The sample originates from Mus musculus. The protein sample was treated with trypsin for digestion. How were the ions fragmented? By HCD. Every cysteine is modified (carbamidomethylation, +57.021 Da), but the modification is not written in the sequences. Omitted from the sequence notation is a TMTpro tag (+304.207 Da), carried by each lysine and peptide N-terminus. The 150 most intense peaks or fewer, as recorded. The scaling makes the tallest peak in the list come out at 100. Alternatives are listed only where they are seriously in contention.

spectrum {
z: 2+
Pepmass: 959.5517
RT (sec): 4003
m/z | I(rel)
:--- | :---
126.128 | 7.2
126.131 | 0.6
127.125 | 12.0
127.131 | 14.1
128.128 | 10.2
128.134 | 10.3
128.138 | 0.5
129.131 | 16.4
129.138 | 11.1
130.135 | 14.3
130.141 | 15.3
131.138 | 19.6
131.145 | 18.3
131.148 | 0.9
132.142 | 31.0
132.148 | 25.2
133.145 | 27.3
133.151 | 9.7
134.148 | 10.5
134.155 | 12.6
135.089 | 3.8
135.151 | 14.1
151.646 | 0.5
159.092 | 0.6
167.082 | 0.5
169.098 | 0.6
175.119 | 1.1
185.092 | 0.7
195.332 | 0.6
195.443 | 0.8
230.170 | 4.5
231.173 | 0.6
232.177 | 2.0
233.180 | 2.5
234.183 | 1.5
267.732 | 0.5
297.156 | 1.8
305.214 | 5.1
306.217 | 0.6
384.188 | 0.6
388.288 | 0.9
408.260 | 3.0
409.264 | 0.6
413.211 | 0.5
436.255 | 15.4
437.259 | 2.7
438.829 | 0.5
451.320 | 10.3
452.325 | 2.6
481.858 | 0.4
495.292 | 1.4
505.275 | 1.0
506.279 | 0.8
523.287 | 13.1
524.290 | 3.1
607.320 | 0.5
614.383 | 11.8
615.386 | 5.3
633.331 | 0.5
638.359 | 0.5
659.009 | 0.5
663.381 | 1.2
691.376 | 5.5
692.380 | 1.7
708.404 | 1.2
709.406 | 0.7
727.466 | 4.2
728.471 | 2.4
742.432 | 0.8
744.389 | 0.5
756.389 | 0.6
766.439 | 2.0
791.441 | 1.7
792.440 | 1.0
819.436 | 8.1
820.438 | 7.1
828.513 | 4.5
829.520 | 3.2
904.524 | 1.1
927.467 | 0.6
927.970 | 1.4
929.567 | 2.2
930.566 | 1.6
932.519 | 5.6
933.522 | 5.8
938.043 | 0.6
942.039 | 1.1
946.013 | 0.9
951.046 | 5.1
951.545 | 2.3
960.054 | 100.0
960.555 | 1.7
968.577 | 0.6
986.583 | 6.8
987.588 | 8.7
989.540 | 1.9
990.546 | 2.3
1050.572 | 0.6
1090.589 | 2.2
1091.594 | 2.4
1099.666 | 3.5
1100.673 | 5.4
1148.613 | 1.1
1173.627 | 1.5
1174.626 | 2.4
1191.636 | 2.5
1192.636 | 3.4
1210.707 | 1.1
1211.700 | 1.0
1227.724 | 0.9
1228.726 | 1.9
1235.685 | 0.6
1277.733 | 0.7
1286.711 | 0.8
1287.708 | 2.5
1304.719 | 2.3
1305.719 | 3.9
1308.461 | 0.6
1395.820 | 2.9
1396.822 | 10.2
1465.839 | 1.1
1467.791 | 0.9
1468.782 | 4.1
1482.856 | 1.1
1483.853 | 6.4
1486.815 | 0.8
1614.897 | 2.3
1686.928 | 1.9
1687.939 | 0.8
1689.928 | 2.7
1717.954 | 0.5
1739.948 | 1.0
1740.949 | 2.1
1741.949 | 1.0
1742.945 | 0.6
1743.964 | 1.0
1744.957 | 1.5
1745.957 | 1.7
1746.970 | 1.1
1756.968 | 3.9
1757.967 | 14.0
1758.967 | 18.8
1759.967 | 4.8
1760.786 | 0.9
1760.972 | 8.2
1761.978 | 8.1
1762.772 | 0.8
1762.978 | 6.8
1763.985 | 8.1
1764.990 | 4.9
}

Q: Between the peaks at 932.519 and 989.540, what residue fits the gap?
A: Gap: 57.021 | Match: glycine (G) | Residue mass: 57.021

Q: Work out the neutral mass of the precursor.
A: Evaluating 2 × (m/z − 1.00728) gives 1917.089 Da.

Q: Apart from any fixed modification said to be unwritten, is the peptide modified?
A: No reportable modification.

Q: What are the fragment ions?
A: y1 (451.320), y2 (614.383), y3 (727.466), y4 (828.513), y5 (929.567), y6 (986.583), y7 (1099.666), y8 (1227.724), y10 (1395.820), y11 (1482.856), b1 (436.255), b2 (523.287), b4 (691.376), b5 (819.436), b6 (932.519), b7 (989.540), b8 (1090.589), b9 (1191.636), b10 (1304.719), b11 (1467.791), y6-H2O (968.577), y8-NH3 (1210.707), b2-H2O (505.275), b9-H2O (1173.627), b10-H2O (1286.711), a1 (408.260), a2 (495.292), a4 (663.381), a5 (791.441), a6 (904.524), parent-NH3++ (951.046), internal SP-H2O (167.082), internal PA (169.098), internal SP (185.092), internal PAQ (297.156), internal SPAQ (384.188), cleaved tag (305.214), tag reporter (126.128), tag reporter (126.131), tag reporter (127.125), tag reporter (127.131), tag reporter (128.128), tag reporter (128.134), tag reporter (128.138), tag reporter (129.131), tag reporter (129.138), tag reporter (130.135), tag reporter (130.141), tag reporter (131.138), tag reporter (131.145), tag reporter (131.148), tag reporter (132.142), tag reporter (132.148), tag reporter (133.145), tag reporter (133.151), tag reporter (134.148), tag reporter (134.155), tag reporter (135.151), cleaved tag M+1 (306.217), a1 M+1 (409.264), b1 M+1 (437.259), y1 M+1 (452.325), b2 M+1 (524.290), y2 M+1 (615.386), b4 M+1 (692.380), y3 M+1 (728.471), a5 M+1 (792.440), b5 M+1 (820.438), y4 M+1 (829.520), y5 M+1 (930.566), b6 M+1 (933.522), parent-NH3++ M+1 (951.545), b7 M+1 (990.546), b8 M+1 (1091.594), b9 M+1 (1192.636), y8-NH3 M+1 (1211.700)

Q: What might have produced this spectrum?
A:
1. MSPAQLGTTIYK (near certain, 99%)

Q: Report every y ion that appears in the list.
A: y1, y2, y3, y4, y5, y6, y7, y8, y10 and y11.

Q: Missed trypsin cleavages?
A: The peptide contains none.

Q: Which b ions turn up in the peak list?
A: b1, b2, b4, b5, b6, b7, b8, b9, b10 and b11.

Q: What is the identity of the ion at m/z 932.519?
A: m/z 932.519: b6, the first 6 residues (MSPAQL), charge 1+.